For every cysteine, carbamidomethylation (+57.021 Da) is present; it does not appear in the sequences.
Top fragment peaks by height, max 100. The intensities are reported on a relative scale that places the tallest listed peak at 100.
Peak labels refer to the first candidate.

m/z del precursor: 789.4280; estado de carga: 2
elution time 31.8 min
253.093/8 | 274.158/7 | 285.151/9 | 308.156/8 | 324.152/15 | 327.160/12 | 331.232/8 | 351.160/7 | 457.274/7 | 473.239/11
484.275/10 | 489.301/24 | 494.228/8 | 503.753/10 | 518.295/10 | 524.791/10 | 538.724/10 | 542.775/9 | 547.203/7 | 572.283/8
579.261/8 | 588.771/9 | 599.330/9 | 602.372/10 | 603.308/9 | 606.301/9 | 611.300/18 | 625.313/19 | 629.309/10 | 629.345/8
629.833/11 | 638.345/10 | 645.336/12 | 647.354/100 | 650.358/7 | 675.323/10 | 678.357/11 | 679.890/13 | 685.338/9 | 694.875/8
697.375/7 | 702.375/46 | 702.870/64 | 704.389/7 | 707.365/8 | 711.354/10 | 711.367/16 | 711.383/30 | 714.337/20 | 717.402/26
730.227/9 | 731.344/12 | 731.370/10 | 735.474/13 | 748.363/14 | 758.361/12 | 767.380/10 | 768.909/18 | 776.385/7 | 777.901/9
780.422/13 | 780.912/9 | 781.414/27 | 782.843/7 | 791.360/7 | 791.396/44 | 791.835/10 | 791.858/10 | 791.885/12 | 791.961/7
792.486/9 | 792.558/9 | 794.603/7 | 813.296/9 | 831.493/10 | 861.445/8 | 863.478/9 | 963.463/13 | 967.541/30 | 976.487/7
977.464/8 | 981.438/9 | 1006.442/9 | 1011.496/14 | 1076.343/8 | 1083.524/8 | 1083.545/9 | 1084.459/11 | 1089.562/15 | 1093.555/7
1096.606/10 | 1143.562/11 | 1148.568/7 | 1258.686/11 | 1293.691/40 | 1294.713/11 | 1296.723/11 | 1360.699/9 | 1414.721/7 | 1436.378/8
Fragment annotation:
m/z 331.232: y3 +LAK
m/z 489.301: y5 +SA
m/z 602.372: y6 +I
m/z 717.402: y7 +D
m/z 967.541: y9 +HL
m/z 484.275: y9(2+)
m/z 1293.691: y12 +PTQ
m/z 647.354: y12(2+)
m/z 711.383: y13(2+) +Q
m/z 285.151: b3 +GVQ
m/z 611.300: b6 +PTQ
m/z 748.363: b7 +H
m/z 861.445: b8 +L
m/z 976.487: b9 +D
m/z 1089.562: b10 +I
m/z 1360.699: b13 +SAL
m/z 638.345: y12-H2O(2+)
m/z 702.375: y13-H2O(2+)
m/z 702.870: y13-NH3(2+)
m/z 731.344: b7-NH3
m/z 1414.721: b14-NH3
m/z 707.365: b14-H2O(2+)
m/z 780.422: parent-H2O(2+)
m/z 780.912: parent-NH3(2+)
m/z 327.160: internal QPT
m/z 494.228: internal QHLD
Call: GVQPTQHLDISALAK
Conf.: very high
Alternatives: none found
Mods: none | Error: -10.0 ppm | Cleavages seen: 9 of 14 | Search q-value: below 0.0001 | Observed mass: 1576.841 Da | Residues whose order the peaks leave open: G1-V2, P4-Q6, S11-A12, A14-K15

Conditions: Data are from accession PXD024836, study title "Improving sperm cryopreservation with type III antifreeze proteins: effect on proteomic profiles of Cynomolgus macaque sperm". The protease used was trypsin. Acquisition was done on timsTOF Pro.